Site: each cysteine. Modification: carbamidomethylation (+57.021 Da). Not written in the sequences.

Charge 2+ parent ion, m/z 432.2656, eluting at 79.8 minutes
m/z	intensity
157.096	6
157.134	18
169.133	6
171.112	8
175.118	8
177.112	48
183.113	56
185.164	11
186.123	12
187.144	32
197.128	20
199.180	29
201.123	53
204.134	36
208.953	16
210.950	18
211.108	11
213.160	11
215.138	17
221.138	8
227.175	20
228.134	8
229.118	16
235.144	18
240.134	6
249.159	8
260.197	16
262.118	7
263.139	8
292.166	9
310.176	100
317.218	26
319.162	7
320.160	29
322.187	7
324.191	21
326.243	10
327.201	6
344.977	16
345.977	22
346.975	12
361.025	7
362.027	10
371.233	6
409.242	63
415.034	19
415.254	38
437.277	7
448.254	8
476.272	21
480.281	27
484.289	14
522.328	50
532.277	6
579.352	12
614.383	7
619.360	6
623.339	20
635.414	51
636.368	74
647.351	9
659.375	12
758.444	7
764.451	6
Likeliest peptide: EVLLVYK
Confidence: 0.95
Modified residues: none | Precursor mass error: +0.3 ppm | Explained intensity: 31% | Bond coverage: 4 of 6 | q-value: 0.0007 | Source protein: HIT domain-containing protein (aq_2159, O67912) | Position in protein: 60-66
Annotated peaks:
a2+	201.12
b2-H2O+	211.11
b2+	229.12
y2-H2O+	292.17
y2+	310.18
b3-H2O+	324.19
internal-VLL	326.24
y3+	409.24
b4-H2O+	437.28
y4+	522.33
y5+	635.41

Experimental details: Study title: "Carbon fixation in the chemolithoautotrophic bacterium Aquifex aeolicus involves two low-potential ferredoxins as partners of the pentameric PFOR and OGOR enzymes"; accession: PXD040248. Sample from Aquifex aeolicus. Experimental condition: strain: VF5; material: cells; medium: SME mineral medium with thiosulfate under H2/CO2; time: late exponential phase; extract: total protein extract (5% SDS), S-Trap digestion. Protease: trypsin. Recorded with HCD fragmentation (instrument: Q Exactive).